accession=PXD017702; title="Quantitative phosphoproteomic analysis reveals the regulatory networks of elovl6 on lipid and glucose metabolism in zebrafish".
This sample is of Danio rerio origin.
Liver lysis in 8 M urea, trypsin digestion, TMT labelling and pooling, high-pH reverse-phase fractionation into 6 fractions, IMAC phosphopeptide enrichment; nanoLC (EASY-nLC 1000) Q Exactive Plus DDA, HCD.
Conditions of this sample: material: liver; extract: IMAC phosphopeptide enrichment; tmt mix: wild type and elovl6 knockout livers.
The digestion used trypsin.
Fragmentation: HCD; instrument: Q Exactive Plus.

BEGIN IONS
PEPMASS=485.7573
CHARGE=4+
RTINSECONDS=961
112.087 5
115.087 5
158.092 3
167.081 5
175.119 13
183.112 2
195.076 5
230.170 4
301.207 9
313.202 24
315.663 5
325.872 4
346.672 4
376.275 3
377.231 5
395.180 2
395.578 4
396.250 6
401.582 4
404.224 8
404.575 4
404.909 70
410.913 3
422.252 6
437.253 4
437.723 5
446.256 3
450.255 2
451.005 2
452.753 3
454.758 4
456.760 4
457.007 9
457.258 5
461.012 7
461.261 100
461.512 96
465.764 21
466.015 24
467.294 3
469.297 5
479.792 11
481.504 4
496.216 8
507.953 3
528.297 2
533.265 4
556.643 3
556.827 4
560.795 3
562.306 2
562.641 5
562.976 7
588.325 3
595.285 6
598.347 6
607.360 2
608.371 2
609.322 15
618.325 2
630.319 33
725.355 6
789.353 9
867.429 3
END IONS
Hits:
- [TMT6plex]-APARPPRPGT[Phospho]PETQR (prob. 0.99)
Mods: a TMT 6/10/11-plex tag on the N-terminus and phosphorylation on T10; Molecular formula: C77[13C]4H136N26[15N]O26P; Calculated mass: 1938.9992 Da; Precursor mass error: +0.5 ppm; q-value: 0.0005; Neutral mass: 1939.000 Da
Fragment assignments: 175.119 (y1 +R) | 404.224 (y3 +TQ) | 533.265 (y4 +E) | 630.319 (y5 +P) | 315.663 (y5²⁺) | 301.207 (b1 +[TMT6plex]-A) | 469.297 (b3 +PA) | 313.202 (b4²⁺ +R) | 325.872 (b7³⁺ +PPR) | 377.231 (b9³⁺ +PG) | 158.092 (y1-NH3) | 867.429 (y8-H3PO4) | 560.795 (y10-H3PO4²⁺) | 609.322 (y11-H3PO4²⁺) | 608.371 (b4-NH3) | 479.792 (b7-NH3²⁺) | 556.827 (b9-NH3²⁺) | 461.261 (parent-H3PO4⁴⁺) | 481.504 (parent-NH3⁴⁺) | 422.252 (internal-PARP) | 112.087 (immonium R-NH3) | 230.170 (tag ion) | 461.512 (parent-H3PO4⁴⁺ isotope)